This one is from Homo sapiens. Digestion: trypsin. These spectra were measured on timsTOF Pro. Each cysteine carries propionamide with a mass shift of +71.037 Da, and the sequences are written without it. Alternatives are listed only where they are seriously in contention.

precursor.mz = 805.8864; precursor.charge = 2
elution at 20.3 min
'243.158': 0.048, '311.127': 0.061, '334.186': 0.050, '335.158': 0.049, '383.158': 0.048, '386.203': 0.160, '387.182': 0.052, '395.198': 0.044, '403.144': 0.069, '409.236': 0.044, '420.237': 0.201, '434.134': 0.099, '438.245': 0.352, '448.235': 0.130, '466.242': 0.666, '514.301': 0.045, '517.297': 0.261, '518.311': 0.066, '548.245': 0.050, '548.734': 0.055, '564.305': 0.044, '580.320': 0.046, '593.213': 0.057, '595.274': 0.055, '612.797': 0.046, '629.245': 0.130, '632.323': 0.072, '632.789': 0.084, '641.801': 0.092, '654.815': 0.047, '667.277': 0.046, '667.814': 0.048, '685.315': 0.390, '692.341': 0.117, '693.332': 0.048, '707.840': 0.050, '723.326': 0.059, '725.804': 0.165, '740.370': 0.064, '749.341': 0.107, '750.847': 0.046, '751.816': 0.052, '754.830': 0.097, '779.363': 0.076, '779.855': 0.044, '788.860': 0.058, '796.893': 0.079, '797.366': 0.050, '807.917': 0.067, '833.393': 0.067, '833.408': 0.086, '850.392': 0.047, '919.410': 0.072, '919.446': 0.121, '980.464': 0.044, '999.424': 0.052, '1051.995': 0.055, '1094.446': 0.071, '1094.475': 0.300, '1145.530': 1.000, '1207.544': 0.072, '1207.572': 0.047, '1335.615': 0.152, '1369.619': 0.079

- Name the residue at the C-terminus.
  That is lysine (K).

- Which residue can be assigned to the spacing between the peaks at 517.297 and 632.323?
  The gap comes to 115.026. The residue that fits is aspartate (D), residue mass 115.027.

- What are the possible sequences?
  #1 IQSHPESAEDLQEK (near certain)

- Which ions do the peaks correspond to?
  1145.53 -> y10 | 466.24 -> b4 | 685.32 -> y12++ | 438.25 -> a4 | 1094.48 -> b10 | 517.30 -> y4 | 386.20 -> y3-H2O | 1335.62 -> b12 | 448.24 -> b4-H2O | 629.25 -> int(PESAED) | 919.45 -> y8 | 692.34 -> b6 | 749.34 -> y13++ | 641.80 -> y11++ | 632.79 -> y11-H2O++ | 1369.62 -> y12 | 779.36 -> b7 | 632.32 -> y5 | 403.14 -> int(SAED) | 595.27 -> b11-H2O++ | 387.18 -> y3-NH3 | 797.37 -> precursor-NH3++ | 850.39 -> b8 | 1207.57 -> b11

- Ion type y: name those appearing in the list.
  y4, y5, y8, y10, y11, y12 and y13.

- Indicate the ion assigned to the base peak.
  The ion y10 gives the peak at m/z 1145.530; it corresponds to the last 10 residues (PESAEDLQEK), charge 1+.

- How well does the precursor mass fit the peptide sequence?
  Using the theoretical m/z of 805.8865, one obtains an error of -0.1 ppm.

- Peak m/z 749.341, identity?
  The peak at m/z 749.341 is the ion y13++, which here means the last 13 residues (QSHPESAEDLQEK), charge 2+.